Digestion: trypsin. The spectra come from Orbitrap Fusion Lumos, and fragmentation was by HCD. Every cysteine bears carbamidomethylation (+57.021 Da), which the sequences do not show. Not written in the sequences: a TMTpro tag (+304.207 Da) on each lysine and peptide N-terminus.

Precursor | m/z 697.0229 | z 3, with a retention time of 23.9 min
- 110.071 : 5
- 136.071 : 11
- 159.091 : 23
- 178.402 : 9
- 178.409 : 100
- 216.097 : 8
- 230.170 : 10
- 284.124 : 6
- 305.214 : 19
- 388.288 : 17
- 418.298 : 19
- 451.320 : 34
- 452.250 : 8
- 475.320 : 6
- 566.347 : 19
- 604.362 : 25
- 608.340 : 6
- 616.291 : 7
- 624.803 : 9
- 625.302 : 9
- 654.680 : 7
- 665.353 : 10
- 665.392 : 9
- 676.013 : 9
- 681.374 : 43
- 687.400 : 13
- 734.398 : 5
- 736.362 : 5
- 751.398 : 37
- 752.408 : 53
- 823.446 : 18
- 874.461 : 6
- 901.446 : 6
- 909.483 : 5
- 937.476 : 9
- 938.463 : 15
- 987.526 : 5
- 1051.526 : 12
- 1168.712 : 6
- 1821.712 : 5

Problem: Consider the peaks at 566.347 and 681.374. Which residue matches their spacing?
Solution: They sit 115.027 apart, and that matches aspartate (D) (residue mass 115.027).

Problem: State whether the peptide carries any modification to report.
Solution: Yes, the peptide has oxidation on M4.

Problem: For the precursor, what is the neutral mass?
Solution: 2088.047 Da, calculated as (m/z − 1.00728) × 3.

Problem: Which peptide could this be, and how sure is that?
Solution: LGEM[Oxidation]WNNTAADDK
Confidence in the match: near certain
Next best: n/a

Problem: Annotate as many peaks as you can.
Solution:
| m/z | ion |
|---|---|
| 159.091 | imm W |
| 216.097 | internal-NT |
| 305.214 | intact tag |
| 418.298 | b_1 |
| 451.320 | y_1 |
| 475.320 | b_2 |
| 566.347 | y_2 |
| 604.362 | b_3 |
| 681.374 | y_3 |
| 687.400 | b_4-CH4SO |
| 734.398 | y_4-H2O |
| 751.398 | b_4 |
| 752.408 | y_4 |
| 823.446 | y_5 |
| 909.483 | a_5 |
| 937.476 | b_5 |
| 987.526 | b_6-CH4SO |
| 1051.526 | b_6 |

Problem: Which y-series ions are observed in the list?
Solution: y1, y2, y3, y4 and y5.

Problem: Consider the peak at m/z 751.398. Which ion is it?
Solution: Peak at m/z 751.398, assigned b_4: the first 4 residues (LGEM), charge 1+.

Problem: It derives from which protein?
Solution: High mobility group protein B1 (HMGB1, P09429), residues 129 to 141 (shared; other genes: 1).

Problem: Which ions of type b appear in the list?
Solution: b1, b2, b3, b4, b5 and b6.